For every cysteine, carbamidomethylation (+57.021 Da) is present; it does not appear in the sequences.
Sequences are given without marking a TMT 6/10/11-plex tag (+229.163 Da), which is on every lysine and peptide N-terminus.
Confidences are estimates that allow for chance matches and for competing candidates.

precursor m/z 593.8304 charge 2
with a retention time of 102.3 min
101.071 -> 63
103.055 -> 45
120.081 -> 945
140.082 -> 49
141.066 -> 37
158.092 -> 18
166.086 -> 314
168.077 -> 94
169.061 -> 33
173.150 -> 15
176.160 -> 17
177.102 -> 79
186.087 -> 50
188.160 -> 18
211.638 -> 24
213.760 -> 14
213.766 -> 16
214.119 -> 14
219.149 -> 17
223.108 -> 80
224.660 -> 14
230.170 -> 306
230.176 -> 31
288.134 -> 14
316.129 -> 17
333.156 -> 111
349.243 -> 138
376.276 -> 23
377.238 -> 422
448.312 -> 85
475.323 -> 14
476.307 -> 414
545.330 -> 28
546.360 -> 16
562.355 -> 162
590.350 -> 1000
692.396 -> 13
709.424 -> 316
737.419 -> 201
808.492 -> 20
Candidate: FVNFVQGF (0.90)
Mods: only the fixed ones
Molecular formula: C56[13C]4H84N11[15N]O13
Share of listed intensity explained: 88%
Bond coverage: 6 of 7
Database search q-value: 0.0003
Measured neutral mass: 1185.646 Da
Fragment ions:
mz,ion
101.07,imm. Q
120.08,imm. F
158.09,int. QG-28
166.09,y1
186.09,int. QG
214.12,int. VN
223.11,y2
230.17,whole tag
333.16,y3-18
349.24,a1
377.24,b1
448.31,a2
476.31,b2
562.36,a3
590.35,b3
709.42,a4
737.42,b4

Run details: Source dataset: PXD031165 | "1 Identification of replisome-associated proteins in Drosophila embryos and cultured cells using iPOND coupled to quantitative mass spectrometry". Sample from Drosophila melanogaster. EdU pulse (about 10 min) or thymidine chase (30 min), formaldehyde fixation, click biotinylation, streptavidin capture; trypsin digestion, TMT10plex labelling, MudPIT LC-MS/MS on Exploris 480 (embryos) or Q Exactive HF (S2 cells), Proteome Discoverer search results. Conditions of this sample: material: whole embryos; time: 3-5 h after egg laying (post-MZT); extract: iPOND streptavidin pull-down of EdU-labelled nascent chromatin; multiplexed conditions: EdU pulse and thymidine chase replicates. Protease: trypsin. Ion dissociation was performed by HCD.